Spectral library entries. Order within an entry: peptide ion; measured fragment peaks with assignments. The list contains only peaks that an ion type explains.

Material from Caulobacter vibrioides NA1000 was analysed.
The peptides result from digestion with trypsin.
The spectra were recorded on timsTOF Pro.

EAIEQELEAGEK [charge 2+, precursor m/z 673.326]
201.083,7 (b2+);
240.098,10 (internal EQ-H2O);
243.131,13 (internal IE);
258.106,4 (internal EQ);
276.151,3 (y2+);
296.159,16 (b3-H2O+);
314.169,16 (b3+);
333.174,18 (y3+);
404.214,37 (y4+);
425.204,17 (b4-H2O+);
442.230,3 (internal AIEQ);
500.233,7 (internal IEQE);
515.239,7 (y5-H2O+);
533.255,36 (y5+);
553.263,8 (b5-H2O+);
564.777,6 (y10-NH3++);
571.274,3 (b5+);
646.341,44 (y6+);
682.299,19 (b6-H2O+);
700.309,9 (b6+);
757.374,6 (y7-H2O+);
775.381,65 (y7+);
813.398,4 (b7+);
885.425,24 (y8-H2O+);
886.411,17 (y8-NH3+);
903.442,72 (y8+);
995.474,2 (b9-H2O+);
1014.465,11 (y9-H2O+);
1032.483,100 (y9+);
1145.567,41 (y10+);
1199.586,5 (y11-NH3+);
1345.641,22 (prec+)
Chance of being right: 99%

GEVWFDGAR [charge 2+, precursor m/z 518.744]
258.143,3 (a3+);
286.138,8 (b3+);
286.151,6 (y3-NH3+);
303.174,22 (y3+);
334.155,2 (internal WF);
418.205,23 (y4+);
565.271,100 (y5+);
751.352,89 (y6+);
850.416,32 (y7+)
Chance of being right: 99%